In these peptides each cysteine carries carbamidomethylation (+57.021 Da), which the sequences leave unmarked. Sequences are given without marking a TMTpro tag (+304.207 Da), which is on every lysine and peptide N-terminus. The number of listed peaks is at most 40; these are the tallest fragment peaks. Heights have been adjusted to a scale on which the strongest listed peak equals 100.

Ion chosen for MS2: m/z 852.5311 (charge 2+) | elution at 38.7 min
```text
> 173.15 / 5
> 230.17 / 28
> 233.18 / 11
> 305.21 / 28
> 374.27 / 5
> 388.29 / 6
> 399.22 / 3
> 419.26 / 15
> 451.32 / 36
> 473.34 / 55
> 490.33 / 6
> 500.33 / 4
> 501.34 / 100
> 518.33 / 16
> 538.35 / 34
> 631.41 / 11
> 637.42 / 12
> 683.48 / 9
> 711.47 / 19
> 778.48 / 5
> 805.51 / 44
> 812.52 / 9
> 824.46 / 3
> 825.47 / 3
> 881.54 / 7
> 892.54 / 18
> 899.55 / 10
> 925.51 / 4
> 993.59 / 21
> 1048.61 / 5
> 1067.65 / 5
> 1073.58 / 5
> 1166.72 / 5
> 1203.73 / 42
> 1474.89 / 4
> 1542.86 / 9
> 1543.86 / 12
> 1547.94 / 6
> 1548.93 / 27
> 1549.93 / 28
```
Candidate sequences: {"PVPITSPAVSK": "99%"}
Chemical formula: C66[13C]14H136N14[15N]4O21
Monoisotopic mass: 1703.0479 Da
Error: -0.1 ppm
Intensity explained: 68%
Taxon: Homo sapiens
Order not shown by the fragments: P1-V2, P3-I4, P7-A8
Assigned peaks: 305.21 intact tag, 374.27 a1+, 399.22 internal PITS, 451.32 y1+, 473.34 a2+, 501.34 b2+, 538.35 y2+, 637.42 y3+, 683.48 a4+, 711.47 b4+, 805.51 y5+, 812.52 b5+, 881.54 b6-H2O+, 892.54 y6+, 899.55 b6+, 993.59 y7+, 1067.65 b8+, 1166.72 b9+, 1203.73 y9+

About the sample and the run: Organism: Homo sapiens. Recorded for this sample: material: cells; health: childhood B cell precursor acute lymphoblastic leukemia; extract: soluble protein after heat treatment; fraction: 56. Protease for the digest: trypsin. Acquisition: HCD on Q Exactive HF.